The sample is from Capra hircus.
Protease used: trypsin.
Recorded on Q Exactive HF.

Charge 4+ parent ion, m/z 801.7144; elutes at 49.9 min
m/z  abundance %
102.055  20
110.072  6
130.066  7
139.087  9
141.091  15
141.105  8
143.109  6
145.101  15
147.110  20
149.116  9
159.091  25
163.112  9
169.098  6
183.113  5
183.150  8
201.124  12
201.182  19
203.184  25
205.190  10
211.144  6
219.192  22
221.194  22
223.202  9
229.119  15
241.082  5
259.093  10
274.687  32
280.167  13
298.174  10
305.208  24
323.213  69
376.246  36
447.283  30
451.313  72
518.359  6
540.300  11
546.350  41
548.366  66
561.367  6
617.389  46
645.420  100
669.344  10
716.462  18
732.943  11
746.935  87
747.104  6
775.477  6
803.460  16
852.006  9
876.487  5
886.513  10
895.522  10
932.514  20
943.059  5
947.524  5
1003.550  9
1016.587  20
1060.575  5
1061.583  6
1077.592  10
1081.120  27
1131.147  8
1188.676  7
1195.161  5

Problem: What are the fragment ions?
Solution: 451.31 = y1; 548.37 = y2; 274.69 = y2++; 645.42 = y3; 323.21 = y3++; 716.46 = y4; 376.25 = b1; 447.28 = b2; 546.35 = b3; 617.39 = b4; 803.46 = b5; 932.51 = b6; 1003.55 = b7; 1060.58 = b8; 746.94 = b9++; 852.01 = b11++; 895.52 = b12++; 1016.59 = b14++; 1081.12 = b15++; 1195.16 = b17++; 886.51 = b12-H2O++; 943.06 = b13-H2O++; 518.36 = a3; 775.48 = a5; 169.10 = int(AP); 183.11 = int(LS-H2O); 183.15 = int(PL-CO); 201.12 = int(LS); 211.14 = int(PL); 229.12 = int(EV); 241.08 = int(EE-H2O); 259.09 = int(EE); 280.17 = int(PLS-H2O); 298.17 = int(PLS); 540.30 = int(PLSIE); 561.37 = int(AGK[+304.2054]); 669.34 = int(PLSIEE); 102.06 = immonium E; 159.09 = immonium W; 1061.58 = b8 M+1

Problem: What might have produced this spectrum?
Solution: [+304.2054]-AAVAWEAGK[+304.2054]PLSIEEVEVAPPK[+304.2054]
Confidence: 0.99
Runners-up: none

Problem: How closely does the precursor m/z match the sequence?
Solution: The calculated m/z equals 801.7165; accordingly, the error equals -2.6 ppm.

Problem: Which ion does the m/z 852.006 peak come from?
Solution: m/z 852.006 is b11++: the first 11 residues (AAVAWEAGKPL), charge 2+.

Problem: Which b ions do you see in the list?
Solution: b1, b2, b3, b4, b5, b6, b7, b8, b9, b11, b12, b14, b15 and b17.